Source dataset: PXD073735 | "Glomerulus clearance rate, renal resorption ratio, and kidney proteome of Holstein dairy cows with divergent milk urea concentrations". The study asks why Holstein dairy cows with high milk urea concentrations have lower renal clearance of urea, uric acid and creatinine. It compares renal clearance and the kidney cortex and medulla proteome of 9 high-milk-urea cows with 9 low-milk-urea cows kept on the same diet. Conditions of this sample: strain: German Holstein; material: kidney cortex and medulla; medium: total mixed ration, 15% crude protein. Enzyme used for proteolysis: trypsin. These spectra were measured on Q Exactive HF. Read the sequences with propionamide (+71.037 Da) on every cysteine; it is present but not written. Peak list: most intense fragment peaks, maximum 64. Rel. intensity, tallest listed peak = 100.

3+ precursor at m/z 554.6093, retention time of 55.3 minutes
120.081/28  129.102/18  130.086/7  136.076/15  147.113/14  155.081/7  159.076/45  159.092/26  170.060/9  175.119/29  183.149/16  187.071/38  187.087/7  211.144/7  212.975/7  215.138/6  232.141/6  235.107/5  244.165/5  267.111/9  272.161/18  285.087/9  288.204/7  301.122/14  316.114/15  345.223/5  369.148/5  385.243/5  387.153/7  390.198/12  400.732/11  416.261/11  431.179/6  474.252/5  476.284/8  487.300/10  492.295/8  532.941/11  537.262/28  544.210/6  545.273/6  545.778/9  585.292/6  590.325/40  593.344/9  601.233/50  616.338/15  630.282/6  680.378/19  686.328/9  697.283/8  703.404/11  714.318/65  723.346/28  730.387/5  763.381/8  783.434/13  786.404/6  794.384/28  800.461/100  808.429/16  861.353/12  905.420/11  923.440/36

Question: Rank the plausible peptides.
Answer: TGLLQQEEM[Oxidation]EAQLR 0.99

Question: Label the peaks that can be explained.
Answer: b2 (159.08), y1 (175.12), a3 (244.17), b3 (272.16), y2 (288.20), b4 (385.24), y3 (416.26), y4 (487.30), y5 (616.34), y10-H2O++ (630.28), y6 (763.38)
Further peaks fit a co-eluting peptide: HENYGLM[Oxidation]PLNSTLR [z=3] - b2 (267.11), y4 (476.28), y5 (590.33), b6 (714.32), y7 (800.46), b7 (861.35)